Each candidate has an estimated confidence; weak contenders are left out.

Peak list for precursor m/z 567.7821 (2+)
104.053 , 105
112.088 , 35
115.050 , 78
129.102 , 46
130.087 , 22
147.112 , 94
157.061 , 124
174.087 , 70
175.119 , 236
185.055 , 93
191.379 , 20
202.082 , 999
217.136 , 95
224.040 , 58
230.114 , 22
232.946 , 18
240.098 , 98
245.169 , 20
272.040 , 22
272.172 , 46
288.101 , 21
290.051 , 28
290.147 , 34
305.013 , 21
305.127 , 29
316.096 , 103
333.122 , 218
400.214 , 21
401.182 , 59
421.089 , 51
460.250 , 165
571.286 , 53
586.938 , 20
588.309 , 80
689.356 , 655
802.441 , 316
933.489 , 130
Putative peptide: SNMITQGIDR (prob. 99%)
Modified residues: none
Elemental formula: C45H79N15O17S
Calculated monoisotopic mass: 1133.5499 Da
Precursor error: -0.2 ppm
Matched intensity: 78%
Backbone bonds with an ion: 7 of 9
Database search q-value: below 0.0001
Taxon: Bacillus subtilis
Observed mass: 1133.550 Da
Peak identities: 104.053 imm. M, 112.088 imm. R-NH3, 174.087 a2, 175.119 y1, 185.055 b2-NH3, 202.082 b2, 230.114 internal TQ, 290.147 y2, 305.127 a3, 316.096 b3-NH3, 333.122 b3, 460.250 y4, 571.286 y5-NH3, 588.309 y5, 689.356 y6, 802.441 y7, 933.489 y8

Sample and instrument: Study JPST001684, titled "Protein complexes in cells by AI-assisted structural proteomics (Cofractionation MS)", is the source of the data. The sample analysed here came from Bacillus subtilis subsp. subtilis str. 168. Sample conditions: strain: 168. Digested with trypsin. Data acquired on Q Exactive.